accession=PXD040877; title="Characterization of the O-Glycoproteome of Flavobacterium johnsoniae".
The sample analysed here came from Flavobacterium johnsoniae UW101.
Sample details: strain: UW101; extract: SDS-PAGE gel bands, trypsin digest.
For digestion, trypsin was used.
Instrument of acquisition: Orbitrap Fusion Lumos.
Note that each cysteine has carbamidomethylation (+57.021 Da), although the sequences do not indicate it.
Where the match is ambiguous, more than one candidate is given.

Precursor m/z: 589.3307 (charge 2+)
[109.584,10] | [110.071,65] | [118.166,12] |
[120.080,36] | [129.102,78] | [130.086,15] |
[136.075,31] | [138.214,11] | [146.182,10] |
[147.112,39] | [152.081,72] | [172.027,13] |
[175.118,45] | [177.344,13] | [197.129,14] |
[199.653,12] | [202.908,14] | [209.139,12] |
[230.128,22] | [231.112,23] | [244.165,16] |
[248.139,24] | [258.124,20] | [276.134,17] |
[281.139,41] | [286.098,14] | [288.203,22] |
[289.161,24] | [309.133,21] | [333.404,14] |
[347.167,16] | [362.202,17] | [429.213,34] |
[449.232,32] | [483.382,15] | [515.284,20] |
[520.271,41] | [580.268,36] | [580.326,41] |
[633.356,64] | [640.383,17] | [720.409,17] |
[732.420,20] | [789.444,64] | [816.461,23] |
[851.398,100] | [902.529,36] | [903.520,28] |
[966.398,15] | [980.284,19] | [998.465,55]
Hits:
#1 QFLGVLASSQK: 99%
Mods: none
Precursor error: -2.9 ppm
Explained intensity: 42%
Cleavages seen: 8 of 10
Protein's organism: Flavobacterium johnsoniae
Order not fixed by the main ion series: Q1-F2, S9-Q10
Peaks accounted for: y1 = 147.112, y3 = 362.202, y4 = 449.232, y5 = 520.271, y6 = 633.356, y7 = 732.420, y8 = 789.444, y9 = 902.529, b2 = 276.134, b8 = 816.461, y1-H2O = 129.102, y1-NH3 = 130.086, b2-H2O = 258.124, b4-NH3 = 429.213, b6-H2O = 640.383, a2 = 248.139, p-H2O++ = 580.326, immonium F = 120.080